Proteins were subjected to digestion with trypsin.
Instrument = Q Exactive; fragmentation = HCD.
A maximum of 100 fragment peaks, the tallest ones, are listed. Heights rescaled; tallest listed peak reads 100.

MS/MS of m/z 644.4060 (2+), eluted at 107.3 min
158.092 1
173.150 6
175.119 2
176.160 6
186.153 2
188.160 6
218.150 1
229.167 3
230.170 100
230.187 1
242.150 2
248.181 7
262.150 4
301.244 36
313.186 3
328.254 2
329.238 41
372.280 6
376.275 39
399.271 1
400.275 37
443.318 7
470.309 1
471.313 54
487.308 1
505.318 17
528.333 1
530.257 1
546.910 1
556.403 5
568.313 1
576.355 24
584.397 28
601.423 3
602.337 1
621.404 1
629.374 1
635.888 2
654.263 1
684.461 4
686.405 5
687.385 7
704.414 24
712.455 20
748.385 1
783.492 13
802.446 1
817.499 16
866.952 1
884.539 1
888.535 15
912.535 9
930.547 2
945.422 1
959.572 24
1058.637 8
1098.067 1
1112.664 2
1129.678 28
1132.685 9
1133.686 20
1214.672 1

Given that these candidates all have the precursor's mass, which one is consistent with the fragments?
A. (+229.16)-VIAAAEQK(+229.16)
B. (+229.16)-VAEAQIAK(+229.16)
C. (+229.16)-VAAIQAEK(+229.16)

C, (+229.16)-VAAIQAEK(+229.16).

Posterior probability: 99%
Peak identities: 230.170 is cleaved tag; 242.150 is internal IQ; 301.244 is a(1)+; 313.186 is internal AIQ; 329.238 is b(1)+; 372.280 is a(2)+; 376.275 is y(1)+; 400.275 is b(2)+; 443.318 is a(3)+; 471.313 is b(3)+; 487.308 is y(2)-H2O+; 505.318 is y(2)+; 556.403 is a(4)+; 576.355 is y(3)+; 584.397 is b(4)+; 635.888 is precursor-NH3++; 684.461 is a(5)+; 686.405 is y(4)-H2O+; 687.385 is y(4)-NH3+; 704.414 is y(4)+; 712.455 is b(5)+; 783.492 is b(6)+; 817.499 is y(5)+; 884.539 is a(7)+; 888.535 is y(6)+; 912.535 is b(7)+; 959.572 is y(7)+